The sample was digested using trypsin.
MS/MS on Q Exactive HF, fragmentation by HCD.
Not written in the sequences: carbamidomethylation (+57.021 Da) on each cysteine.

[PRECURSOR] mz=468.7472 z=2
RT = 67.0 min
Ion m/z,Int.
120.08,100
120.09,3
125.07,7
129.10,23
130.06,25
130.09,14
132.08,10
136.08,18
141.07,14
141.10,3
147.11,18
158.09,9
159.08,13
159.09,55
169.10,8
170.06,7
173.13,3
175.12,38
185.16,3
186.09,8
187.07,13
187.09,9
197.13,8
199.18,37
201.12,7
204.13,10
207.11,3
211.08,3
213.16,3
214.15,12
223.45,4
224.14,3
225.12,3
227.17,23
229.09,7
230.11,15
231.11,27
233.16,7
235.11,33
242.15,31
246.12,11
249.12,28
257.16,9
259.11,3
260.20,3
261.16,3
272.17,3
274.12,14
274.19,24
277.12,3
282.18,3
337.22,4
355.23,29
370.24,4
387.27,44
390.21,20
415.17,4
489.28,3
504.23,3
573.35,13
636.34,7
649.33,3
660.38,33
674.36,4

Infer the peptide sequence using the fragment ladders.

Precursor record: m/z 468.7472 | charge 2+ | neutral mass 935.480 Da.

For the y series, read from the C-terminus and start from water plus a proton (19.018):
y1 175.12: +156.10 = R
y2 274.19: +99.07 = V
y3 387.27: +113.08 = L/I
y4 573.35: +186.08 = W
y5 660.38: +87.03 = S
Delta (MH+ - last y): 276.11 = possibly E + F

These singly charged ions give only part of the sequence: [276.11 Da]SWLVR. Any L could be I.

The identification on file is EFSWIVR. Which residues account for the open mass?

EF accounts for the 276.11 gap (calc. 276.111).
Peptide mass: 935.487 Da (calculated).

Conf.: 99%
Fragment matches: 120.08 immonium F, 158.09 y1-NH3, 159.09 immonium W, 175.12 y1, 249.12 a2, 257.16 y2-NH3, 259.11 b2-H2O, 274.19 y2, 277.12 b2, 370.24 y3-NH3, 387.27 y3, 573.35 y4, 660.38 y5